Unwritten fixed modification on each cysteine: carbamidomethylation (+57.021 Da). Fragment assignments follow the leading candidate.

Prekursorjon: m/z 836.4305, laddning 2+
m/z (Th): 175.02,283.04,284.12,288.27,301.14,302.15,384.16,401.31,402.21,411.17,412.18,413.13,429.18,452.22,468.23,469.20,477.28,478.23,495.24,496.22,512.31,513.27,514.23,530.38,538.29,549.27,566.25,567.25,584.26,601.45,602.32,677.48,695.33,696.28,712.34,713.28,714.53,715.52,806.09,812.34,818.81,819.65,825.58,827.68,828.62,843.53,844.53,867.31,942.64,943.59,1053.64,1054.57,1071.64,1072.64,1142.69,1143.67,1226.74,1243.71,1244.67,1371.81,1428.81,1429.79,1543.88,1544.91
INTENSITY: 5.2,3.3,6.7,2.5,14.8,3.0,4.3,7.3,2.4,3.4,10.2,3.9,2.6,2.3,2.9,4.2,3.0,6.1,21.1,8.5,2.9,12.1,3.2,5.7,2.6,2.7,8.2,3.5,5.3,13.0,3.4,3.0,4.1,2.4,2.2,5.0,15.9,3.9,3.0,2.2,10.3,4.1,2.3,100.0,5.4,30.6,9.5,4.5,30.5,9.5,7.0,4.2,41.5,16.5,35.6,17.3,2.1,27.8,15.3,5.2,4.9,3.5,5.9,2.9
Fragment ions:
288.27: y_2 +LR
401.31: y_3 +I
530.38: y_4 +E
601.45: y_5 +A
714.53: y_6 +L
843.53: y_7 +E
602.32: b_5
1071.64: b_9
1142.69: b_10 +A
512.31: y_4-H2O
825.58: y_7-H2O
584.26: b_5-H2O
812.34: b_7-NH3
1243.71: a_11
827.68: parent-H2O++
402.21: y_3 iso1
844.53: y_7 iso1
1072.64: b_9 iso1
1143.67: b_10 iso1
Possible identities:
1. LEDDERAELAEILR - 99%
Modified residues: none
Calculated monoisotopic mass: 1670.8475 Da
Precursor error: -0.6 ppm
Intensity explained: 55%
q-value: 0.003
Neutral mass: 1670.846 Da
Order not fixed by the main ion series: L1-E5, R6-A7, L13-R14

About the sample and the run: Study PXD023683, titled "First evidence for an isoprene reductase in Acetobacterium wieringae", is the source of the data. Proteins were proteolysed with trypsin. Instrument: Orbitrap Fusion Lumos (fragmentation by HCD). Fragments were measured at unit resolution, so match them within 0.5 m/z.